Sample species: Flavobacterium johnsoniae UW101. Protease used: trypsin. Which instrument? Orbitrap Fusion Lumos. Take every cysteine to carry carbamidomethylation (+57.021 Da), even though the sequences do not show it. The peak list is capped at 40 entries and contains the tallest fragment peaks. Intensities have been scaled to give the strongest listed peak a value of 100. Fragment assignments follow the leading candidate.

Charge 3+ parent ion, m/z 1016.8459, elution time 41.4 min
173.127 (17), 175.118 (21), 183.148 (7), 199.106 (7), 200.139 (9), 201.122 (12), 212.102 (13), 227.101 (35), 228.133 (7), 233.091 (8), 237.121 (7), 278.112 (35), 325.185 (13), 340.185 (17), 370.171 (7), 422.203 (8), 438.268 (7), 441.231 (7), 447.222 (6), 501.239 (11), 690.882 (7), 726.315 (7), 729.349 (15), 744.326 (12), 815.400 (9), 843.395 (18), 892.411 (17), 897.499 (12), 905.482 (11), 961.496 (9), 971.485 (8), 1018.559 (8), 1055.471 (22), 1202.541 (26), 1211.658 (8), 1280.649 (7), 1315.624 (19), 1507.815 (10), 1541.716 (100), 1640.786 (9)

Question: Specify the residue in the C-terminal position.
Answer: Residue: arginine (R).

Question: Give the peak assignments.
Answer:
m/z 175.118: y1
m/z 501.239: y4
m/z 729.349: y6
m/z 892.411: y7
m/z 1055.471: y8
m/z 1202.541: y9
m/z 1315.624: y10
m/z 1541.716: y12
m/z 1640.786: y13
m/z 278.112: b2
m/z 744.326: b6
m/z 843.395: b7
m/z 422.203: b7^2
m/z 971.485: b8
m/z 1507.815: b13
m/z 370.171: y3-NH3
m/z 726.315: b6-H2O
m/z 815.400: a7
m/z 199.106: int PE-CO
m/z 200.139: int NI-CO
m/z 212.102: int PN
m/z 227.101: int PE
m/z 228.133: int NI
m/z 325.185: int PNI
m/z 340.185: int PEI
m/z 438.268: int PNIL

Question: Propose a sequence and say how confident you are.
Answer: YNIESHVKPNILVPEIFYYVENPDR (secure, 99%)

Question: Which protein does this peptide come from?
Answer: Uncharacterized protein (Fjoh_4324, A5FBU3), residues 302 to 326.

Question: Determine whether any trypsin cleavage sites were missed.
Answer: Zero.